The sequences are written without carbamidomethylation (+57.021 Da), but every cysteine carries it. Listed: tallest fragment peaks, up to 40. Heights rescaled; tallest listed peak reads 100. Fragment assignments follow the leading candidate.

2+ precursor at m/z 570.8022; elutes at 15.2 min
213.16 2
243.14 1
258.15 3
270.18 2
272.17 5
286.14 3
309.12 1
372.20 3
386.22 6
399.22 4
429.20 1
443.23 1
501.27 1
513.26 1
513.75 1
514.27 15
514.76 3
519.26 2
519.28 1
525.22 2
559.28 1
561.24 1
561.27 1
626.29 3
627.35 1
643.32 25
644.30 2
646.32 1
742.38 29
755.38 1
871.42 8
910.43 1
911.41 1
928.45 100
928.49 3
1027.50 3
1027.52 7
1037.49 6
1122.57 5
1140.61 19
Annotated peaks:
| m/z | ion |
|---|---|
| 272.17 | y(2) +PR |
| 386.22 | y(3) +N |
| 514.27 | y(4) +Q |
| 643.32 | y(5) +E |
| 742.38 | y(6) +V |
| 871.42 | y(7) +E |
| 928.45 | y(8) +G |
| 1027.52 | y(9) +V |
| 213.16 | b(2) +LV |
| 270.18 | b(3) +G |
| 399.22 | b(4) +E |
| 755.38 | b(7) +VEQ |
| 626.29 | y(5)-NH3 |
| 910.43 | y(8)-H2O |
| 911.41 | y(8)-NH3 |
| 286.14 | internal VGE |
Proposed sequence: LVGEVEQNPR
Probability: 0.99
Could also be: none
Explained intensity: 76%; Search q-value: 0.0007; From protein: ABC membrane transporter, periplasmic component (CCNA_02405, A0A0H3C9P7); Location: 288-297; Protein's organism: Caulobacter vibrioides; Neutral mass: 1139.590 Da; Order not shown by the fragments: P9-R10

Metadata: Material from Caulobacter vibrioides NA1000 was analysed. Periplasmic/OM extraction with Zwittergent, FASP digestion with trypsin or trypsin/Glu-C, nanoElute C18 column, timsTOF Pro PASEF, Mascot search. Digestion protease: trypsin. Spectrometer: timsTOF Pro.